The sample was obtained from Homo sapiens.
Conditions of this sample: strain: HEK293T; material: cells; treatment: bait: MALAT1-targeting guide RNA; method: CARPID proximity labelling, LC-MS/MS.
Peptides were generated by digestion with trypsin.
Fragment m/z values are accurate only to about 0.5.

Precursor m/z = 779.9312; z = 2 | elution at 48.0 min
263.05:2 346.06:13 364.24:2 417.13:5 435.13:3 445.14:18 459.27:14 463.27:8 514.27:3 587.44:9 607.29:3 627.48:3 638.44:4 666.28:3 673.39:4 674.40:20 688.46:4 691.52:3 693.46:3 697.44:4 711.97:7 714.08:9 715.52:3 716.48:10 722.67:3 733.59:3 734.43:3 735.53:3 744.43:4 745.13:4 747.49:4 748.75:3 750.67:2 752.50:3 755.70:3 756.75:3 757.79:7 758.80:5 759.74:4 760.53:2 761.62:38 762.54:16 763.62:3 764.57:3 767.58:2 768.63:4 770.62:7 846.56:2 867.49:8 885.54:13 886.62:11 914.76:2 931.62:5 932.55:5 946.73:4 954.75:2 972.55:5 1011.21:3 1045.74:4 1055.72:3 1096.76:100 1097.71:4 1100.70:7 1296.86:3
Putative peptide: DM(ox)TVPILVSKPPVF
Estimated probability: 99%
Not ruled out: n/a
Mods: oxidation on M2
Molecular formula: C73H119N15O20S
Theoretical neutral mass: 1557.8477 Da
Precursor error: +0.1 ppm
Bonds covered: 7 of 13
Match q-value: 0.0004
Source protein: Lipoamide acyltransferase component of branched-chain alpha-keto acid dehydrogenase complex, mitochondrial (DBT, P11182)
Precursor neutral mass: 1557.848 Da
Cleavage: one end was not made by the enzyme
Order taken from the database: D1-M2, P5-I6, L7-V8, P11-F14
Labelled peaks:
y4: 459.27
y5: 587.44
y6: 674.40
y8: 886.62
y10: 1096.76
y12: 1296.86
b2: 263.05
b3: 364.24
b4: 463.27
b6: 673.39
b8: 885.54
b9: 972.55
b10: 1100.70
b3-H2O: 346.06
b4-H2O: 445.14
b8-H2O: 867.49
y10 13C: 1097.71